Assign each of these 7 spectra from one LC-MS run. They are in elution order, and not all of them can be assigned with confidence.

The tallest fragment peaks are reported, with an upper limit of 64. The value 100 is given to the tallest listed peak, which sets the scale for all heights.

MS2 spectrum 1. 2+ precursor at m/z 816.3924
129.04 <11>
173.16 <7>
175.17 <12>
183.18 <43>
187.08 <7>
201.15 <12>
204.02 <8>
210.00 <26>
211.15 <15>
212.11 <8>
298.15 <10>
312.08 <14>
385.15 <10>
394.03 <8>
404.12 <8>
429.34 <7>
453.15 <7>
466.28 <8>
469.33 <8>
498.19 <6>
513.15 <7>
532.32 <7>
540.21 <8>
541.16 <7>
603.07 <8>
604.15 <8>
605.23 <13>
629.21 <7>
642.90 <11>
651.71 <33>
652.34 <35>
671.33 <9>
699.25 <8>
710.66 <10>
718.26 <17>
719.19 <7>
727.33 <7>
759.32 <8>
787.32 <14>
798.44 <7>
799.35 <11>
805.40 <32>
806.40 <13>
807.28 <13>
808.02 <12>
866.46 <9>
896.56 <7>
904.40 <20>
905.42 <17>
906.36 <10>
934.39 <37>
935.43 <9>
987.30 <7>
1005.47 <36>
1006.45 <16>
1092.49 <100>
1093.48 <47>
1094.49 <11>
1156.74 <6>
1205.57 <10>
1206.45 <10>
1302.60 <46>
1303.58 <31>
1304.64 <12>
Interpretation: VTEPISAESGEQ[+0.9840]VER
Conf.: likely
Interpreted peaks:
175.17  y1
532.32  y4
718.26  y6
805.40  y7
934.39  y8
1005.47  y9
1092.49  y10
1205.57  y11
1302.60  y12
651.71  y12++
201.15  b2
540.21  b5
385.15  y3-H2O
787.32  y7-H2O
987.30  y9-H2O
642.90  y12-H2O++
183.18  b2-H2O
312.08  b3-H2O
896.56  b9-H2O
173.16  a2
719.19  y6 13C
806.40  y7 13C
935.43  y8 13C
1006.45  y9 13C
1093.48  y10 13C
1206.45  y11 13C
1303.58  y12 13C

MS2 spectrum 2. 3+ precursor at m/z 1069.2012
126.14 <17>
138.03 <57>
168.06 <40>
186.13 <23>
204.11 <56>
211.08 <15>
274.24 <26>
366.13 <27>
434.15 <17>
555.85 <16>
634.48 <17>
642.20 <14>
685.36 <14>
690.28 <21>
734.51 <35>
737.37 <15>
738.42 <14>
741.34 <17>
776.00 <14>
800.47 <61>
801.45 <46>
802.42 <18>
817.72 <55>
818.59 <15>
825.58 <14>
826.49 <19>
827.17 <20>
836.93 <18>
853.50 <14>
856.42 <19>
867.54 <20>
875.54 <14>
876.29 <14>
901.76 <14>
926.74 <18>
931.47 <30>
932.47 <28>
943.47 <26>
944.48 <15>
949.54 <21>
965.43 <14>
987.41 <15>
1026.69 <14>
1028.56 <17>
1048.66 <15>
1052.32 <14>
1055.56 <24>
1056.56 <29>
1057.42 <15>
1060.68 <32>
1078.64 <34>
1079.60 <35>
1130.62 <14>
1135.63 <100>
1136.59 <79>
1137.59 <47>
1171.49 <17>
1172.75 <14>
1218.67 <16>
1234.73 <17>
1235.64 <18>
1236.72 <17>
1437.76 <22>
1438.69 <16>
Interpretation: HQGTITVN[+0.9840]EEGTQATTVTTVGFMPLSTQVR with an M+1 precursor
Conf.: toss-up
Runners-up: HQ[+0.9840]GTITVNEEGTQATTVTTVGFMPLSTQ[+0.9840]VR (long shot); HQGTITVNEEGTQ[+0.9840]ATTVTTVGFMPLSTQVR with an M+1 precursor (long shot); HQGTITVN[+0.9840]EEGTQATTVTTVGFMPLSTQ[+0.9840]VR (long shot)
Interpreted peaks, assuming the first:
274.24  y2
800.47  y7
931.47  y8
1078.64  y9
1135.63  y10
1234.73  y11
737.37  b7
555.85  b10++
734.51  b14++
776.00  b15-H2O++
826.49  b16-H2O++
1026.69  b20-H2O++
1136.59  y10 13C

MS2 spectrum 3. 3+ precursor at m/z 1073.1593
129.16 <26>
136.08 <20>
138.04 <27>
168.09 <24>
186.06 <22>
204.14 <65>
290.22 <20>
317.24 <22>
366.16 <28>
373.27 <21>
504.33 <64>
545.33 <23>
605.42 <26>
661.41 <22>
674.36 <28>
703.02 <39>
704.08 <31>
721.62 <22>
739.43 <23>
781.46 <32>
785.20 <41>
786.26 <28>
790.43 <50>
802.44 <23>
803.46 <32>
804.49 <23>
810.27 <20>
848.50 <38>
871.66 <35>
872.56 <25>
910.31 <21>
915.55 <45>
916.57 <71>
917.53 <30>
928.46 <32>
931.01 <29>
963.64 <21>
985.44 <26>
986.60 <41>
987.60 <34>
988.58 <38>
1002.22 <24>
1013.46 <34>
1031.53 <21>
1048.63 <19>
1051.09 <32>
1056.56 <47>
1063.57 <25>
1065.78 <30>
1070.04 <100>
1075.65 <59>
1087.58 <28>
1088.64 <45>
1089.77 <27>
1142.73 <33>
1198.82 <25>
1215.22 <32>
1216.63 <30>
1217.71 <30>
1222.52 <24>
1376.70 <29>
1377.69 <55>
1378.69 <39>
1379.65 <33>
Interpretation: SSPSFSSLHYQ[+0.9840]DAGNYVC[+57.0215]ETALQEVEGLK
Conf.: toss-up
Runners-up: SSPSFSSLHYQDAGN[+0.9840]YVC[+57.0215]ETALQEVEGLK (long shot)
The peaks do not settle the modification site.
Interpreted peaks, assuming the first:
317.24  y3
545.33  y5
674.36  y6
802.44  y7
915.55  y8
986.60  y9
1087.58  y10
1216.63  y11
1376.70  y12
1222.52  b11
790.43  b15++
871.66  b16++
1065.78  b19++
129.16  y1-H2O
781.46  b15-H2O++
1377.69  b25-H2O++
136.08  imm. Y

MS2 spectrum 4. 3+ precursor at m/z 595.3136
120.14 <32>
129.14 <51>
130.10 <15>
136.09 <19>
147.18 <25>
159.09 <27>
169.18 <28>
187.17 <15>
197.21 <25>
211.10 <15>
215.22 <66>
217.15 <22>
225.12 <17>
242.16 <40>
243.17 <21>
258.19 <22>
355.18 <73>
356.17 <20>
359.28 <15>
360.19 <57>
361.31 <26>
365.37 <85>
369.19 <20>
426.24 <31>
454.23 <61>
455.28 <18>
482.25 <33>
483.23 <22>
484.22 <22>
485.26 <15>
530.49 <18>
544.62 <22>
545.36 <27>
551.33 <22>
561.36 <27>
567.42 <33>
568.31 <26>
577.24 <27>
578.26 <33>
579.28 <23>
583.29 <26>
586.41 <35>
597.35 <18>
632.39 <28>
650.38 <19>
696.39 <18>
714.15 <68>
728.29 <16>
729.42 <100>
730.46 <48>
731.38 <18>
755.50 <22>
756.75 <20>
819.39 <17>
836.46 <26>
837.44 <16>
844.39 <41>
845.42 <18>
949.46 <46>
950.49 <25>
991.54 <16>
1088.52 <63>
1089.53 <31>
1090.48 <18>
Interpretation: EIPAWVPFDPAAQ[+0.9840]ITK
Conf.: very likely
Calculated mass: 1782.9192 Da | Error: -0.1 ppm | Backbone bonds with an ion: 8 of 15 | Stretches of unproven order: E1-W5, A12-T15
Interpreted peaks:
147.18  y1
561.36  y5
632.39  y6
729.42  y7
365.37  y7++
844.39  y8
991.54  y9
1088.52  y10
597.35  b5
696.39  b6
129.14  y1-H2O
225.12  b2-H2O
215.22  a2
120.14  imm. F
159.09  imm. W
730.46  y7 13C
845.42  y8 13C
1089.53  y10 13C

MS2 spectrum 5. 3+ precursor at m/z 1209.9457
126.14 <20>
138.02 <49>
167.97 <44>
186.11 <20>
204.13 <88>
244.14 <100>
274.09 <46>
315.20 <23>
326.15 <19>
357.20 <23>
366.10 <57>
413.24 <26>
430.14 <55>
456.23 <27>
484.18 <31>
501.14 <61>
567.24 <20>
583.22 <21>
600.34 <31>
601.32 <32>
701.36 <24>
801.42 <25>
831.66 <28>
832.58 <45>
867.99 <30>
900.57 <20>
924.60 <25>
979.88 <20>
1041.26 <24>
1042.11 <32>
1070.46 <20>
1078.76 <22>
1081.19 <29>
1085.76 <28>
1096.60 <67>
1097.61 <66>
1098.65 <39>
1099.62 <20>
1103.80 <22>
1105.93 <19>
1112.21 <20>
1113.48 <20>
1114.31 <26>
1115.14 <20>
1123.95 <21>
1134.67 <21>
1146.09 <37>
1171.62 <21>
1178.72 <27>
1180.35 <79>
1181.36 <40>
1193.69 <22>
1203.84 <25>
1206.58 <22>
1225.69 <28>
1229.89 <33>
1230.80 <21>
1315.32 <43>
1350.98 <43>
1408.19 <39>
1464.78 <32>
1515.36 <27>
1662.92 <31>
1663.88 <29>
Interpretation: NEADAVTLDAGLVYDAYLAPNNLKPVVAEFYGSK
Conf.: near certain
Calculated mass: 3626.8144 Da | Error: +0.2 ppm | Backbone bonds with an ion: 16 of 33 | Stretches of unproven order: N1-E2, D9-L12, Y14-D15, A16-A19, P20-N22, L23-K24, P25-V26, A28-E29, F30-K34
Interpreted peaks:
601.32  y5
801.42  y7
900.57  y8
1096.60  y10
1662.92  y15
1041.26  y19++
1180.35  y21++
1229.89  y22++
1408.19  y26++
244.14  b2
315.20  b3
430.14  b4
501.14  b5
600.34  b6
701.36  b7
1146.09  b22++
413.24  b4-NH3
484.18  b5-NH3
1193.69  b23-H2O++
583.22  b6-NH3 or y5-H2O
1663.88  y15 13C

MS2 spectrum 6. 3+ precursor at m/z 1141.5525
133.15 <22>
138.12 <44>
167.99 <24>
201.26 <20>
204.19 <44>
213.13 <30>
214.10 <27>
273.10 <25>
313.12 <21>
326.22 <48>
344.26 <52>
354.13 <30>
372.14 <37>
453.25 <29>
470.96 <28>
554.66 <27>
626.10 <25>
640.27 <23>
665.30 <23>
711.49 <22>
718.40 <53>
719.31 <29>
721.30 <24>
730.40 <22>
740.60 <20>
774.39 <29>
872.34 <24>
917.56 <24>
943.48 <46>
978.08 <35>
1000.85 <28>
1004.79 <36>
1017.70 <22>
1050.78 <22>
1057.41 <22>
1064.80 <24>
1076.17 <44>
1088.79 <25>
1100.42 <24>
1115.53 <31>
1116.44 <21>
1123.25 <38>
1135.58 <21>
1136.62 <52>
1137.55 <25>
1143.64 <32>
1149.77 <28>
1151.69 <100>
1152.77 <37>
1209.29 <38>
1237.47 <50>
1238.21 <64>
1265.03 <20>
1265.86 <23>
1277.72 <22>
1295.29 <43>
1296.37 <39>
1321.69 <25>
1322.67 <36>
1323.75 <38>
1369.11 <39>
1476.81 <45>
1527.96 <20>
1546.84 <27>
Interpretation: GTGGVVTDFDGDGMLDLILSHGESMAQ[+0.9840]PLSVFR
Conf.: toss-up
Interpreted peaks:
718.40  y6
1136.62  y10
1265.86  y11
1322.67  y12
730.40  y13++
1546.84  y14
943.48  y17++
1000.85  y18++
1057.41  y19++
1123.25  y20++
1151.69  y21++
1209.29  y22++
1237.47  y23++
1295.29  y24++
1369.11  y25++
1476.81  y27++
273.10  b4
372.14  b5
354.13  b5-H2O
453.25  b6-H2O
719.31  y6 13C
1137.55  y10 13C

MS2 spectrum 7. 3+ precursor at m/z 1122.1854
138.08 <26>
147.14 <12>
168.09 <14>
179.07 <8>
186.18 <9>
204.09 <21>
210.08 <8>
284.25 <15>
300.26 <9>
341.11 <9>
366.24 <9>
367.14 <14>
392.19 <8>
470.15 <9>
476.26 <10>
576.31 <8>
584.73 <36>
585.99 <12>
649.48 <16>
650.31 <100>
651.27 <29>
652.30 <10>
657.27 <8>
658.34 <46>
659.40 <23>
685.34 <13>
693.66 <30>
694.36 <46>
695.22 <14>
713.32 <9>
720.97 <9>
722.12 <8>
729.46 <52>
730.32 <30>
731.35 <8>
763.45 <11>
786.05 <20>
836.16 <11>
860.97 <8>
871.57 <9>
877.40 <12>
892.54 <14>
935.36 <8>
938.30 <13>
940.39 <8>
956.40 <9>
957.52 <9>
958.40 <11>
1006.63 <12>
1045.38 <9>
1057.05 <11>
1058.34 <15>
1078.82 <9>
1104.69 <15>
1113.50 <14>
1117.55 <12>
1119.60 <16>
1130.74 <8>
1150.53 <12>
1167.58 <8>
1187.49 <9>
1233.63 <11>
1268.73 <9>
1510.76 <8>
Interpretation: QPNC[+57.0215]DDPETEEAALVAIDYINQNLPWGYK with an M+1 precursor
Conf.: long shot
Runners-up: Q[+0.9840]PNC[+57.0215]DDPETEEAALVAIDYINQNLPWGYK (long shot); QPN[+0.9840]C[+57.0215]DDPETEEAALVAIDYINQNLPWGYK (long shot)
Interpreted peaks, assuming the first:
147.14  y1
367.14  y3
650.31  y5
763.45  y6
877.40  y7
1119.60  y9
1510.76  y12
956.40  b8
658.34  b11++
693.66  b12++
729.46  b13++
786.05  b14++
938.30  b8-H2O
651.27  y5 13C

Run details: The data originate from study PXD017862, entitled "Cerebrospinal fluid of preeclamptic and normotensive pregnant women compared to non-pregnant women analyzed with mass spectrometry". The analysed material came from Homo sapiens. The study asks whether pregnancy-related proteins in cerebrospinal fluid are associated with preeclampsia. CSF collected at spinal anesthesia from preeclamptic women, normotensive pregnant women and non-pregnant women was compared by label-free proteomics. Experimental condition: material: cerebrospinal fluid. Protease: trypsin. Spectra were acquired by HCD fragmentation; the instrument was Orbitrap Fusion Lumos. MS2 resolution: low (0.5 m/z tolerance).